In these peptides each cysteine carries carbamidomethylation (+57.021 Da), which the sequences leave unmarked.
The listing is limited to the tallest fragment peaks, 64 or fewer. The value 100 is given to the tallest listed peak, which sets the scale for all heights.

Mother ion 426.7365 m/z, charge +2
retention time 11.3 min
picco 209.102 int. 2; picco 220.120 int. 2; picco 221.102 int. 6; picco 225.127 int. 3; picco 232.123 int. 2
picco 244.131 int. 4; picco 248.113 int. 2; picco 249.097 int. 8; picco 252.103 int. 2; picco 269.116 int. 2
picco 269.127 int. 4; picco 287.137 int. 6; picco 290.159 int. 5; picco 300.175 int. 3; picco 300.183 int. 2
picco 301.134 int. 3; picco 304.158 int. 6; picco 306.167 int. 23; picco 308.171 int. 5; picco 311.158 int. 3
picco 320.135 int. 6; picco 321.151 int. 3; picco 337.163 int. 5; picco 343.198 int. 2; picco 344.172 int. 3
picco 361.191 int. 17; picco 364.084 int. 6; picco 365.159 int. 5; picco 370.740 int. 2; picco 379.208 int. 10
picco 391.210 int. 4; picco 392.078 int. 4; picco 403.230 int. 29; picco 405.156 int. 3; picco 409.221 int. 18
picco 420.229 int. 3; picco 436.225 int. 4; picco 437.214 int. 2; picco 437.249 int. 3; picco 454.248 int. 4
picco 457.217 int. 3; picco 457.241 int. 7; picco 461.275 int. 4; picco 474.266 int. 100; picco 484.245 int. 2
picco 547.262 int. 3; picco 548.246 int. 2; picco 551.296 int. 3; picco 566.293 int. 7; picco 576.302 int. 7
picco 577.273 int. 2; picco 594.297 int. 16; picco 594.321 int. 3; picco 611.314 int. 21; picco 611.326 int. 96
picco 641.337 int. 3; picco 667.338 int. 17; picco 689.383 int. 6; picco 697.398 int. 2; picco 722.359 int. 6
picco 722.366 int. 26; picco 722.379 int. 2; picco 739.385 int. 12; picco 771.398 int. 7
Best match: LQHAVER
Match confidence: very strong
Chemical formula: C36H61N13O11
Calculated mass: 851.4613 Da
Precursor mass error: -3.4 ppm
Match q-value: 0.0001
Protein match: Feruloyl-CoA synthetase (CCNA_00395, A0A0H3C4G9)
Protein positions: 141-147
Observed mass: 851.458 Da
Order taken from the database: E6-R7
Assigned peaks:
picco 209.102 int. 2 "internal-HA"; picco 220.120 int. 2 "?"; picco 221.102 int. 6 "?"; picco 225.127 int. 3 "?"; picco 232.123 int. 2 "?"
picco 244.131 int. 4 "?"; picco 248.113 int. 2 "?"; picco 249.097 int. 8 "?"; picco 252.103 int. 2 "?"; picco 269.116 int. 2 "?"
picco 269.127 int. 4 "?"; picco 287.137 int. 6 "y2-NH3"; picco 290.159 int. 5 "?"; picco 300.175 int. 3 "?"; picco 300.183 int. 2 "?"
picco 301.134 int. 3 "?"; picco 304.158 int. 6 "y2"; picco 306.167 int. 23 "y5²⁺"; picco 308.171 int. 5 "internal-HAV"; picco 311.158 int. 3 "?"
picco 320.135 int. 6 "?"; picco 321.151 int. 3 "?"; picco 337.163 int. 5 "internal-QHA"; picco 343.198 int. 2 "?"; picco 344.172 int. 3 "?"
picco 361.191 int. 17 "y6-H2O²⁺"; picco 364.084 int. 6 "?"; picco 365.159 int. 5 "?"; picco 370.740 int. 2 "?"; picco 379.208 int. 10 "b3"
picco 391.210 int. 4 "?"; picco 392.078 int. 4 "?"; picco 403.230 int. 29 "y3"; picco 405.156 int. 3 "?"; picco 409.221 int. 18 "?"
picco 420.229 int. 3 "?"; picco 436.225 int. 4 "?"; picco 437.214 int. 2 "internal-HAVE"; picco 437.249 int. 3 "?"; picco 454.248 int. 4 "?"
picco 457.217 int. 3 "?"; picco 457.241 int. 7 "y4-NH3"; picco 461.275 int. 4 "?"; picco 474.266 int. 100 "y4"; picco 484.245 int. 2 "?"
picco 547.262 int. 3 "?"; picco 548.246 int. 2 "?"; picco 551.296 int. 3 "?"; picco 566.293 int. 7 "?"; picco 576.302 int. 7 "?"
picco 577.273 int. 2 "?"; picco 594.297 int. 16 "y5-NH3"; picco 594.321 int. 3 "?"; picco 611.314 int. 21 "?"; picco 611.326 int. 96 "y5"
picco 641.337 int. 3 "?"; picco 667.338 int. 17 "?"; picco 689.383 int. 6 "?"; picco 697.398 int. 2 "?"; picco 722.359 int. 6 "y6-NH3"
picco 722.366 int. 26 "?"; picco 722.379 int. 2 "?"; picco 739.385 int. 12 "y6"; picco 771.398 int. 7 "?"

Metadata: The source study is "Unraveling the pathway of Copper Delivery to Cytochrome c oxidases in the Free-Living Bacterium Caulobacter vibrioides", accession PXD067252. Species: Caulobacter vibrioides NA1000. Sample details: strain: NA1000; material: whole cells. Protease: trypsin. The data come from timsTOF Pro.